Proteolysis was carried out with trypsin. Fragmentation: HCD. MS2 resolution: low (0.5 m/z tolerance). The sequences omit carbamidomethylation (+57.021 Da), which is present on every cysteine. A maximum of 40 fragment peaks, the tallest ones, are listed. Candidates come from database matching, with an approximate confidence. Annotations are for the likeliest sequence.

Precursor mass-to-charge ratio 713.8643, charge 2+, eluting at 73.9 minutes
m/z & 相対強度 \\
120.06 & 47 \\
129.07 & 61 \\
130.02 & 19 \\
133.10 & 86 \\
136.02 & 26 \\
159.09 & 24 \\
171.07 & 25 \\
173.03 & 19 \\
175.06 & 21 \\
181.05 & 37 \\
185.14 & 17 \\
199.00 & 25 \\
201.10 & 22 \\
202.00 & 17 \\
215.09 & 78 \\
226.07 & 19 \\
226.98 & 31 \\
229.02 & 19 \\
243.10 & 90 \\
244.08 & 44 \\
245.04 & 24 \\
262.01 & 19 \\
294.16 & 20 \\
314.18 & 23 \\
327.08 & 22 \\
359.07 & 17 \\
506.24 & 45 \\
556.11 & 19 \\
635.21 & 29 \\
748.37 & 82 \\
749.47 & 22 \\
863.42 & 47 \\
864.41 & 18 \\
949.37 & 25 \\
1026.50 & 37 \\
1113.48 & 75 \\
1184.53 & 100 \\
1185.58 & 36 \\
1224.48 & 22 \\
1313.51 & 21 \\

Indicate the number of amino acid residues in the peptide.
12 residues long.

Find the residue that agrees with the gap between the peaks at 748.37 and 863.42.
The peaks are 115.05 apart, matching aspartate (D) with residue mass 115.03.

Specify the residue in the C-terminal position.
Arginine, symbol R.

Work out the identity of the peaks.
Imm-F	120.06
Imm-Y	136.02
y1	175.06
a2	215.09
b2-NH3	226.07
b2	243.10
b3	314.18
y4	506.24
y5	635.21
y6	748.37
y6 iso1	749.47
y7	863.42
y7 iso1	864.41
y8	1026.50
y9	1113.48
y10	1184.53
y10 iso1	1185.58
y11	1313.51

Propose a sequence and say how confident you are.
LEASYDLEAFLR
Match confidence: very strong, 99%

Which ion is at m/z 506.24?
m/z 506.24 is due to y4, that is, the last 4 residues (AFLR), charge 1+.